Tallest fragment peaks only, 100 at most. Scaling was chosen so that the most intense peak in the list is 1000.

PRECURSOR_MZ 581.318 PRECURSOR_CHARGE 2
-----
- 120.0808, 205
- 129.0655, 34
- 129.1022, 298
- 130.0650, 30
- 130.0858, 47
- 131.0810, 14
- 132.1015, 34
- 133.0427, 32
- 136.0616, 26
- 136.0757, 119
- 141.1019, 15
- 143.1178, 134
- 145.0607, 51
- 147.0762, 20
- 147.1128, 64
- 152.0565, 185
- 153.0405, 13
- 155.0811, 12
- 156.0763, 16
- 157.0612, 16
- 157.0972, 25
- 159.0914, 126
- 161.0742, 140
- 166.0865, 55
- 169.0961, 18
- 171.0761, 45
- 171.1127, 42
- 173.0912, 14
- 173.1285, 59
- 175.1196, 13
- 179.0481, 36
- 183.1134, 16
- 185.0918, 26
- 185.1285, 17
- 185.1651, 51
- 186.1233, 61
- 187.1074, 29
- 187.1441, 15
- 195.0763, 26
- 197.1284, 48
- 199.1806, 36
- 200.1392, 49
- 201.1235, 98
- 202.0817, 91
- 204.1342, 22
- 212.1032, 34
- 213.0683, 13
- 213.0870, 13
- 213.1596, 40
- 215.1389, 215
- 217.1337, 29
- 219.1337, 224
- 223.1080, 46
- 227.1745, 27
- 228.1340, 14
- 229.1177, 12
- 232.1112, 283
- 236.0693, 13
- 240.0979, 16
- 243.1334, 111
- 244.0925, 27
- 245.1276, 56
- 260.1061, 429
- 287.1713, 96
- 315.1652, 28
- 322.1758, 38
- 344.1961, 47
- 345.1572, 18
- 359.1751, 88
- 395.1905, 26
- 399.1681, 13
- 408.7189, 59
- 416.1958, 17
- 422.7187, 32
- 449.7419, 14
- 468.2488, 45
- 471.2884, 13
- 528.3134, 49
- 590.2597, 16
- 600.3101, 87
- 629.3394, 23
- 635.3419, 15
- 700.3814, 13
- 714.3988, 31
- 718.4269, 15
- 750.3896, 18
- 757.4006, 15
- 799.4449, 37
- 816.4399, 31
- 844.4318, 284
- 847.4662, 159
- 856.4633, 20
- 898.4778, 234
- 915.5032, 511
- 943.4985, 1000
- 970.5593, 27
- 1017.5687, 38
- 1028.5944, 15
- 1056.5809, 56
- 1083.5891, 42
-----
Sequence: SGGIERPFVLS
Probability: 99%
Other possibilities: none
Modified residues: none | Monoisotopic mass: 1160.6190 Da | Matched intensity: 42% | Species: Mus musculus | Specificity: one end was not made by the enzyme | Order taken from the database: S1-G2, P7-F8
Fragment annotation: 120.0808 (Imm-F), 145.0607 (b2), 201.1235 (y2-H2O), 202.0817 (b3), 219.1337 (y2), 228.1340 (int(GGI)), 287.1713 (a4), 315.1652 (b4), 344.1961 (int(PFV)), 422.7187 (b8^2+), 600.3101 (b6), 718.4269 (y6), 816.4399 (a8), 844.4318 (b8), 847.4662 (y7), 915.5032 (a9), 943.4985 (b9), 1017.5687 (y9), 1028.5944 (a10), 1056.5809 (b10)

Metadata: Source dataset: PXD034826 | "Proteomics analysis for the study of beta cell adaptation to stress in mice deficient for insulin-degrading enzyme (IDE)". Species sampled: Mus musculus. Peptides were produced with trypsin as the protease. Run on timsTOF. Charge deconvolution was applied to those fragments whose charge was readable.